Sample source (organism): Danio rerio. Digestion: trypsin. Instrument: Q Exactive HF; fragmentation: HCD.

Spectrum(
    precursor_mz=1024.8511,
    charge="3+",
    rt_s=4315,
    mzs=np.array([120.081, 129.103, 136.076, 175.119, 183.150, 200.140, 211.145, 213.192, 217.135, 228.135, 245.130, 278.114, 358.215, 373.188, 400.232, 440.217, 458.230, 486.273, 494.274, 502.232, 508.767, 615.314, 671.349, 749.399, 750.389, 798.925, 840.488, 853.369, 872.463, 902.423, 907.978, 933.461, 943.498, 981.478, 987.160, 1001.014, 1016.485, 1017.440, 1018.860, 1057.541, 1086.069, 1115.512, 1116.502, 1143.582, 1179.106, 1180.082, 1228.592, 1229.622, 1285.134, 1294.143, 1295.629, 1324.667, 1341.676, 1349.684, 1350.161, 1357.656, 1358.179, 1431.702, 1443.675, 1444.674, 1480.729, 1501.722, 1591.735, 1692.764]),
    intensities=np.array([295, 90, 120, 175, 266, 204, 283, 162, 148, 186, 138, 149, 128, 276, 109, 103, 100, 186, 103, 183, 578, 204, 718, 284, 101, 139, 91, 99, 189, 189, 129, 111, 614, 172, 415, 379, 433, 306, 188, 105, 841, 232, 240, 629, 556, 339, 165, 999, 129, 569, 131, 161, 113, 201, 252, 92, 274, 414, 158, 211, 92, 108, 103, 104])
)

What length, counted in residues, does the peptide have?
Number of residues: 30.

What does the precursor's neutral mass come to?
That works out to 3071.531 Da: (m/z − 1.00728) × 3.

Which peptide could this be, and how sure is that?
LPFQETADGLDAAFVGVPIDTGTSNRPGAR, 99%

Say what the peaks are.
120.081 [imm F]; 175.119 [y1]; 183.150 [a2]; 211.145 [b2]; 217.135 [int. PF-28]; 245.130 [int. PF]; 358.215 [b3]; 373.188 [int. PFQ]; 400.232 [y4]; 486.273 [b4]; 502.232 [int. PFQE]; 508.767 [y10^2]; 615.314 [b5]; 671.349 [y13^2]; 749.399 [y15^2]; 798.925 [y16^2]; 872.463 [y17^2]; 902.423 [b8]; 907.978 [y18^2]; 943.498 [y19^2]; 987.160 [y29^3]; 1001.014 [y20^2]; 1018.860 [p-18^3]; 1086.069 [y22^2]; 1143.582 [y23^2]; 1179.106 [y24^2]; 1229.622 [y25^2]; 1285.134 [y26-18^2]; 1294.143 [y26^2]; 1324.667 [y13-17]; 1341.676 [y13]; 1358.179 [y27^2]; 1431.702 [y28^2]